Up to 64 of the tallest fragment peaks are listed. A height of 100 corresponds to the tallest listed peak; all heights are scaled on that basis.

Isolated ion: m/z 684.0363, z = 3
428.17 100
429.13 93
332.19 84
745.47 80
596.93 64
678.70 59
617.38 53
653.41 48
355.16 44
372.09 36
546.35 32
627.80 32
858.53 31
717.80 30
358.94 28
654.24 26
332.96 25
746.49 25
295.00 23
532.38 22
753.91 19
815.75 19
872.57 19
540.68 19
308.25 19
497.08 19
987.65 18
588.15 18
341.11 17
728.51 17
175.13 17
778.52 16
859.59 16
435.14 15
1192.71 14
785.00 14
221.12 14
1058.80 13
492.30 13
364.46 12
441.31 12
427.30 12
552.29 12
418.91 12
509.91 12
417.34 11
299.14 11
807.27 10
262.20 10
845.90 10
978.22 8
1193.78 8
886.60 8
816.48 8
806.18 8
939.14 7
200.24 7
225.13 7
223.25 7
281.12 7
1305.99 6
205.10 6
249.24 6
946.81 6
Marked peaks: 175.13 is y1+ +R | 417.34 is y3+ +LE | 546.35 is y4+ +E | 617.38 is y5+ +A | 745.47 is y6+ +Q | 858.53 is y7+ +I | 987.65 is y8+ +E | 815.75 is y13++ | 627.80 is y15+++ +HL | 308.25 is b3+ +LGH | 497.08 is b8++ | 1192.71 is b10+ +AE | 596.93 is b10++ | 653.41 is b11++ +I | 717.80 is b12++ +Q | 728.51 is y6-NH3+ | 532.38 is b9++ or b5-NH3+ | 746.49 is y6+ 13C | 859.59 is y7+ 13C | 1193.78 is b10+ 13C
Sequence: LGHLKK[Carbamidomethyl]EEAEIQAELER - less likely; LGHLK[Carbamidomethyl]KEEAEIQAELER - less likely; LGHLKKEE[Carbamidomethyl]AEIQAELER - less likely; LGHLKKE[Carbamidomethyl]EAEIQAELER - less likely
Observed mass: 2049.087 Da

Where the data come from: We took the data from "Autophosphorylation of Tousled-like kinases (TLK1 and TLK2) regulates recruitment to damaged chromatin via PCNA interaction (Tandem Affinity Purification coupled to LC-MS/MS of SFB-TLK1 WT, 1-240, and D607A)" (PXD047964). The sample under study is from Homo sapiens. Sample conditions: strain: HEK293T; material: cells; treatment: tandem affinity purification with SFB-TLK1 bait; extract: streptavidin and S-protein affinity purified complexes. Cleaved with trypsin. Mass spectrometer used: Orbitrap Fusion Lumos. MS2 resolution: low (0.5 m/z tolerance).